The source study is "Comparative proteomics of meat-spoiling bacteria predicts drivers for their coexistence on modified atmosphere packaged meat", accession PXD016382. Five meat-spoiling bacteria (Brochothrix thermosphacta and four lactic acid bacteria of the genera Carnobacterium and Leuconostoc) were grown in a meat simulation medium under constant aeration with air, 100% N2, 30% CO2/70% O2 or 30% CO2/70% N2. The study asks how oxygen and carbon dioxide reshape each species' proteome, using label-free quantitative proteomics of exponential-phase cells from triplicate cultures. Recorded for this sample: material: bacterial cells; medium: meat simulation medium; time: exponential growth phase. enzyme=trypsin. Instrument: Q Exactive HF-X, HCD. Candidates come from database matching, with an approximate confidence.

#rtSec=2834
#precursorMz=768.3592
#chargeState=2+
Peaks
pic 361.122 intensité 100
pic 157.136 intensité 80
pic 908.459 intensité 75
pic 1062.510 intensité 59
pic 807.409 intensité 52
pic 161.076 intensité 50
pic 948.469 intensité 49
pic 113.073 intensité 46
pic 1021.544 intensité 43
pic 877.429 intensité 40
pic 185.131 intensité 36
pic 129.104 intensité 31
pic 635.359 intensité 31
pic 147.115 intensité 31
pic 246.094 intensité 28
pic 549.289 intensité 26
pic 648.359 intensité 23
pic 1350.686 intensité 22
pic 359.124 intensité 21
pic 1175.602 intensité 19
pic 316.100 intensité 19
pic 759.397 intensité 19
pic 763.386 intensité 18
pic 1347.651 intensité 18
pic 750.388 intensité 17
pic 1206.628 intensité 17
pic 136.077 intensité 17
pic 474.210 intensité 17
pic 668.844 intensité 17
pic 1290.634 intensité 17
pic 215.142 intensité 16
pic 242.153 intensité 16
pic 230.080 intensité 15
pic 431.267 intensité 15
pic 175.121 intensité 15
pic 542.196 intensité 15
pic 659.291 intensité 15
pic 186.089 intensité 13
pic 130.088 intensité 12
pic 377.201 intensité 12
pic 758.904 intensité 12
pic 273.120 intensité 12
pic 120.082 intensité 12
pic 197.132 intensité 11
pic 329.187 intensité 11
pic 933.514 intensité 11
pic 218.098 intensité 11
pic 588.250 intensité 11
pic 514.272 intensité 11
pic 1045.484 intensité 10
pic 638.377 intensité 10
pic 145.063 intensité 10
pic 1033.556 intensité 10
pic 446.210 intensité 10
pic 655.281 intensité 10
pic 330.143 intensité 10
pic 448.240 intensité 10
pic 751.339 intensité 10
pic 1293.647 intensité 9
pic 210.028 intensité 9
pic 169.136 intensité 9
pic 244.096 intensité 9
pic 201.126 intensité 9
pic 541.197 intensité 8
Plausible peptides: {"(+57.02)-MGDLNANDVTAAMR": 0.80, "M(+57.02)GDLNANDVTAAMR": 0.05}
Too few site-determining ions to place the modification firmly.
Source protein: Large ribosomal subunit protein uL11 (rplK, A0AB35G1E5)
Protein positions: 111-124
Observed mass: 1534.704 Da
Ions assigned (first sequence):
175.121	y1 +R
377.201	y3 +AM
448.240	y4 +A
549.289	y5 +T
648.359	y6 +V
763.386	y7 +D
877.429	y8 +N
948.469	y9 +A
1062.510	y10 +N
1175.602	y11 +L
1290.634	y12 +D
1347.651	y13 +G
246.094	b2 +(+57.02)-MG
361.122	b3 +D
474.210	b4 +L
588.250	b5 +N
659.291	b6 +A
1045.484	y10-NH3
161.076	a1
218.098	a2
446.210	a4